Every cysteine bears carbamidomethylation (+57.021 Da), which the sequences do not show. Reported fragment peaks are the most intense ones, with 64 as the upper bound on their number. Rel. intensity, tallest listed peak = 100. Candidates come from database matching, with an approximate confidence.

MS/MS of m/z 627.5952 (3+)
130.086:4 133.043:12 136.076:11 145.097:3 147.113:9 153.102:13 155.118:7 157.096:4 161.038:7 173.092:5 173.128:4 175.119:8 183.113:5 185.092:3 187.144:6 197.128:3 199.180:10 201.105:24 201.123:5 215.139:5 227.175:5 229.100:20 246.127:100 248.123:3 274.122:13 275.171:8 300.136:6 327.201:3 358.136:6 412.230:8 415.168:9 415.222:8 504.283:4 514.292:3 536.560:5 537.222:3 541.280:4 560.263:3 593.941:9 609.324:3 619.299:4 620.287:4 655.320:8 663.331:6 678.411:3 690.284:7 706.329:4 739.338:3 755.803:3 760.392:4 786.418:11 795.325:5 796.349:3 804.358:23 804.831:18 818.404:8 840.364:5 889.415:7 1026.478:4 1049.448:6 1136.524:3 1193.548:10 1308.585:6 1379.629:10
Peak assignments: 147.113 [y1 +K]; 275.171 [y3 +GA]; 412.230 [y4 +H]; 655.320 [y6 +NE]; 889.415 [y8 +AY]; 1049.448 [y9 +C]; 690.284 [y13^2]; 755.803 [y14^2 +M]; 536.560 [y15^3 +P]; 274.122 [b2 +CI]; 130.086 [y1-NH3]; 201.123 [y2-NH3]; 795.325 [y15-H2O^2]; 133.043 [a1]; 246.127 [a2]; 300.136 [internal-PMA]; 415.168 [internal-PMAD]; 136.076 [Y immonium]
Top hit: CIPMADGSCAYNEHGAK
Match probability: 99%
Mods: only the fixed ones
Precursor error: -0.7 ppm
Share of listed intensity explained: 42%
Cleavages seen: 9 of 16
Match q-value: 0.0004
Taxon: Giardia intestinalis
Observed mass: 1879.764 Da
Order not fixed by the main ion series: C1-I2, A5-S8, A10-Y11, N12-E13, G15-A16

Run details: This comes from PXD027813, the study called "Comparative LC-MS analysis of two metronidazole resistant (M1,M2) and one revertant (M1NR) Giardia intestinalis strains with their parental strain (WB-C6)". Source organism: Giardia lamblia ATCC 50803. Cleaved with trypsin. The instrument was Q Exactive Plus, and the fragmentation method was HCD.